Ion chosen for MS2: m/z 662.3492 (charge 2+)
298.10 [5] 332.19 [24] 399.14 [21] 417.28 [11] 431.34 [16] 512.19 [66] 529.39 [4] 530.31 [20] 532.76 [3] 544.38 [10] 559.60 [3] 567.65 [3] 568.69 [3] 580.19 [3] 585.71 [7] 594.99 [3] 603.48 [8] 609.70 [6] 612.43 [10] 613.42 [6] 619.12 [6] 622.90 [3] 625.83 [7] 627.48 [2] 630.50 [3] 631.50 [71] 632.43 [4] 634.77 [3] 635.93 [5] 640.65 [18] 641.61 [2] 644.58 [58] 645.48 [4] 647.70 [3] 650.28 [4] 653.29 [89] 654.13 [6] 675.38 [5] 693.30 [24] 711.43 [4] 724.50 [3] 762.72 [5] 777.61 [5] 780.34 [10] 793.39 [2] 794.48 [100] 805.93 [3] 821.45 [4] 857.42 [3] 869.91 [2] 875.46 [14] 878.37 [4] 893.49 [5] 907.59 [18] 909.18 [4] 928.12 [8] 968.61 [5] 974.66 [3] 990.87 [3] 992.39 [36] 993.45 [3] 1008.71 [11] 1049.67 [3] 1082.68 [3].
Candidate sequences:
  [Carbamyl]-GSQTLYSIVGQK (0.90)
PTMs: carbamylation on the N-terminus
Elemental formula: C57H94N16O20
Precursor mass error: +0.6 ppm
Backbone bonds with an ion: 9 of 11
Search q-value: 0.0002
Protein match: Coproheme decarboxylase (chdC, P39645)
Measured neutral mass: 1322.684 Da
Order not shown by the fragments: S2-Q3, Q11-K12
Peak annotations: 332.19 y3; 431.34 y4; 544.38 y5; 631.50 y6; 794.48 y7; 907.59 y8; 1008.71 y9; 612.43 y11^2; 417.28 b4; 530.31 b5; 693.30 b6; 780.34 b7; 893.49 b8; 992.39 b9; 1049.67 b10; 603.48 y11-H2O^2; 298.10 b3-H2O; 399.14 b4-H2O; 512.19 b5-H2O; 675.38 b6-H2O; 875.46 b8-H2O; 974.66 b9-H2O; 653.29 parent-H2O^2; 632.43 y6 13C; 993.45 b9 13C

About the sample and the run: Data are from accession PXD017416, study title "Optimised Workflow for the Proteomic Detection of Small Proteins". Derived from Bacillus subtilis subsp. subtilis str. 168. The sample: strain: 168 trp+; material: cells; extract: Lys-C digest; method: LTQ Orbitrap Elite, CID. The experiment used CID for fragmentation. MS2 resolution: low (0.5 m/z tolerance).